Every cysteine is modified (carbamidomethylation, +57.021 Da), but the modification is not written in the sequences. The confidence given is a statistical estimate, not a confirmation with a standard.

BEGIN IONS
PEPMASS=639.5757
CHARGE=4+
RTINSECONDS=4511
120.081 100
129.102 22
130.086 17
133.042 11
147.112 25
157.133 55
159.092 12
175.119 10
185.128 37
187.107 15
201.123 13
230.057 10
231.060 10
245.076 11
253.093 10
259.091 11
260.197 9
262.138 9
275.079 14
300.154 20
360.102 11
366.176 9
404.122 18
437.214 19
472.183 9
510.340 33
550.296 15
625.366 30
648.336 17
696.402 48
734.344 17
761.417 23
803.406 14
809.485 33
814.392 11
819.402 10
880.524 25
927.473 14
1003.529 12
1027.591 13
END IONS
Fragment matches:
120.08  immonium F
129.10  y1-H2O
130.09  y1-NH3
147.11  y1
157.13  a2
185.13  b2
231.06  int(DD)
245.08  int(DE)
253.09  int(N(+0.98)H)
259.09  int(EE)
260.20  y2
300.15  b3
360.10  int(DDE)
366.18  int(N(+0.98)HL)
437.21  int(LAN(+0.98)H)
510.34  y4
625.37  y5
696.40  y6
809.49  y7
814.39  b8
880.52  y8
927.47  b9
1027.59  y9
Proposed peptide: LADVDKDGLLDDEEFALAN(+0.98)HLIK (confidence 0.99)
Monoisotopic mass: 2554.2803 Da; Mass error: -2.6 ppm; Matched intensity: 72%; Protein match: EH domain-containing protein 1 (Ehd1, Q9WVK4); Position in protein: 487-509; Organism: Mus musculus; Residues the ladder does not order: L1-A2, V4-G8, L10-E14, H20-L21

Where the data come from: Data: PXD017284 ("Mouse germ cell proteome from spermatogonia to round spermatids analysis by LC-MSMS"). Origin (species): Mus musculus. Conditions of this sample: material: male germ cells; time: round spermatids; fraction: fraction 1. Proteins were subjected to digestion with trypsin. The instrument was Q Exactive HF, and the fragmentation method was HCD.